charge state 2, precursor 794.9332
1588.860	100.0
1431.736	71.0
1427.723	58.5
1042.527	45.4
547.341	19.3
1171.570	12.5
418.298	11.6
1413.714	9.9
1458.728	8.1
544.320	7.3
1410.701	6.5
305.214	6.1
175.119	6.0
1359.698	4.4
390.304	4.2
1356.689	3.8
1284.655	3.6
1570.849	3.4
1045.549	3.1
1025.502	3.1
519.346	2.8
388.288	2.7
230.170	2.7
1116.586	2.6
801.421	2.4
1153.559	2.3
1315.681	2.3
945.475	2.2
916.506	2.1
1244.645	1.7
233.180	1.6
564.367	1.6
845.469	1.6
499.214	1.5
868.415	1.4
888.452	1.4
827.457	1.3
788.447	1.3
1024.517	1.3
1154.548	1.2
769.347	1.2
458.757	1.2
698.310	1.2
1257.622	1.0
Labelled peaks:
175.12 y1+
305.21 tag ion
390.30 a1+
418.30 b1+
499.21 int PGSGAE
519.35 a2+
544.32 y5+
547.34 b2+
788.45 b5+
801.42 y8+
827.46 b6-H2O+
845.47 b6+
888.45 y9+
916.51 b7+
945.48 y10+
1024.52 y11-H2O+
1025.50 y11-NH3+
1042.53 y11+
1045.55 b8+
1116.59 b9+
1153.56 y12-H2O+
1154.55 y12-NH3+
1171.57 y12+
1244.65 b10+
1315.68 b11+
1588.86 precursor+
Putative IDs: {"[TMTpro]-LEPGSGAEAQAVR": 0.99}
PTMs: a TMTpro tag on the N-terminus
Molecular formula: C61[13C]7H114N18[15N]2O23
Calculated mass: 1587.8541 Da
Precursor error: -1.4 ppm
Intensity explained: 57%
Cleavages seen: 12 of 12
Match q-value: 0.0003
From protein: Filamin-C (Flnc, D3ZHA0)
Residues: 1016-1028
Neutral mass: 1587.852 Da

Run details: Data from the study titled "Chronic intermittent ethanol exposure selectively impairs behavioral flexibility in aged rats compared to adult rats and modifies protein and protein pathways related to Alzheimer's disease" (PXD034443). Taxon: Rattus norvegicus. Recorded for this sample: material: hippocampus; time: aged (70 weeks old at start); tmt mix: ethanol gavage and water gavage rats; fraction: 15. enzyme=trypsin. Instrument for these spectra: Q Exactive HF.